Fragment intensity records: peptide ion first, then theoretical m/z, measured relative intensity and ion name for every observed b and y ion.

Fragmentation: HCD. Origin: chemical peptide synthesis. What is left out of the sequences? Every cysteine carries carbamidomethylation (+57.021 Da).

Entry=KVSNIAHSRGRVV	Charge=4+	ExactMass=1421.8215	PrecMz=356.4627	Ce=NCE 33
MZ | Int. | label
:--- | :--- | :---
441.257 | 100.0 | y8²⁺
405.738 | 78.0 | y7²⁺
598.336 | 29.0 | y11²⁺
497.799 | 16.0 | y9²⁺
337.209 | 14.0 | y6²⁺
554.820 | 14.0 | y10²⁺
429.246 | 9.0 | b4
270.828 | 7.0 | y7³⁺
118.086 | 4.0 | y1
315.203 | 3.0 | b3
430.277 | 3.0 | y4
432.249 | 3.0 | y12³⁺
542.330 | 3.0 | b5
228.171 | 2.0 | b2
294.507 | 2.0 | y8³⁺

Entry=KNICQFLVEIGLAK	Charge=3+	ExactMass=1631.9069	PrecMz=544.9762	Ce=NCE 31
MZ | Int. | label
:--- | :--- | :---
729.451 | 100.0 | y7
791.387 | 59.0 | b6
630.382 | 58.0 | y6
644.318 | 38.0 | b5
501.340 | 27.0 | y5
842.535 | 27.0 | y8
904.471 | 22.0 | b7
388.255 | 20.0 | y4
396.197 | 12.0 | b6²⁺
218.150 | 11.0 | y2
322.663 | 6.0 | b5²⁺
356.229 | 6.0 | b3
516.260 | 6.0 | b4
147.113 | 5.0 | y1
365.229 | 5.0 | y7²⁺
452.739 | 5.0 | b7²⁺
989.603 | 5.0 | y9
331.234 | 4.0 | y3
421.771 | 2.0 | y8²⁺
1003.539 | 2.0 | b8
1132.582 | 2.0 | b9
258.634 | 1.0 | b4²⁺
502.273 | 1.0 | b8²⁺

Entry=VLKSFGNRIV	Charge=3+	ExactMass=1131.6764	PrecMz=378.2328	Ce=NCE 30
MZ | Int. | label
:--- | :--- | :---
792.436 | 100.0 | y7
460.769 | 35.0 | y8²⁺
558.336 | 23.0 | y5
705.404 | 22.0 | y6
517.311 | 10.0 | y9²⁺
501.314 | 9.0 | y4
118.086 | 7.0 | y1
451.764 | 7.0 | b8²⁺
387.271 | 6.0 | y3
508.306 | 4.0 | b9²⁺
213.160 | 3.0 | b2
920.531 | 2.0 | y8

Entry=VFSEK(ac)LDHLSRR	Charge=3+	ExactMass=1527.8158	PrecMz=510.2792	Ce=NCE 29
MZ | Int. | label
:--- | :--- | :---
641.847 | 100.0 | y10²⁺
715.381 | 45.0 | y11²⁺
334.701 | 9.0 | y5²⁺
533.809 | 8.0 | y8²⁺
633.324 | 8.0 | b5
598.331 | 7.0 | y9²⁺
668.395 | 6.0 | y5
247.144 | 5.0 | b2
175.119 | 2.0 | y1
448.757 | 2.0 | y7²⁺
392.215 | 1.0 | y6²⁺

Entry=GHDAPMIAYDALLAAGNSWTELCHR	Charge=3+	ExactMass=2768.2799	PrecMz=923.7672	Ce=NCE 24
MZ | Int. | label
:--- | :--- | :---
1195.075 | 100.0 | y21²⁺
381.152 | 90.0 | b4
195.088 | 55.0 | b2
310.115 | 50.0 | b3
1288.107 | 45.0 | y23²⁺
1259.559 | 35.0 | y10
1230.594 | 30.0 | y22²⁺
571.750 | 25.0 | b11²⁺
1330.596 | 25.0 | y11
1401.633 | 25.0 | y12
628.292 | 20.0 | b12²⁺
684.834 | 20.0 | b13²⁺
472.209 | 15.0 | y3
722.329 | 15.0 | b7
815.383 | 15.0 | y6
1024.486 | 15.0 | y18²⁺
1142.494 | 15.0 | b11
1255.578 | 15.0 | b12
175.119 | 10.0 | y1
312.178 | 10.0 | y2
536.232 | 10.0 | b10²⁺
585.293 | 10.0 | y4
630.283 | 10.0 | y10²⁺
665.802 | 10.0 | y11²⁺
701.320 | 10.0 | y12²⁺
720.353 | 10.0 | b14²⁺
757.862 | 10.0 | y13²⁺
793.366 | 10.0 | b8
1001.462 | 10.0 | y7
1088.494 | 10.0 | y8
1202.537 | 10.0 | y9
1514.717 | 10.0 | y13
601.772 | 5.0 | y9²⁺
609.245 | 5.0 | b6
714.335 | 5.0 | y5
884.920 | 5.0 | b18²⁺
988.968 | 5.0 | y17²⁺
1146.549 | 5.0 | y20²⁺
1368.662 | 5.0 | b13

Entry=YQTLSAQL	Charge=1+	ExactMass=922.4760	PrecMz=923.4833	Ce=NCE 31
MZ | Int. | label
:--- | :--- | :---
292.129 | 100.0 | b2
393.177 | 64.0 | b3
260.160 | 21.0 | y2
506.261 | 8.0 | b4
593.293 | 7.0 | b5
418.230 | 6.0 | y4
664.330 | 6.0 | b6
792.389 | 6.0 | b7
331.198 | 5.0 | y3
531.314 | 5.0 | y5
632.361 | 5.0 | y6

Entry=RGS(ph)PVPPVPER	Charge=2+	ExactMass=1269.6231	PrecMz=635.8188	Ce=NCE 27
MZ | Int. | label
:--- | :--- | :---
890.509 | 100.0 | y8
694.388 | 63.0 | y6
577.249 | 46.0 | b5
381.128 | 30.0 | b3
870.423 | 14.0 | b8
175.119 | 13.0 | y1
401.214 | 10.0 | y3
214.130 | 9.0 | b2
1096.519 | 7.0 | b10
1057.508 | 3.0 | y9
674.302 | 2.0 | b6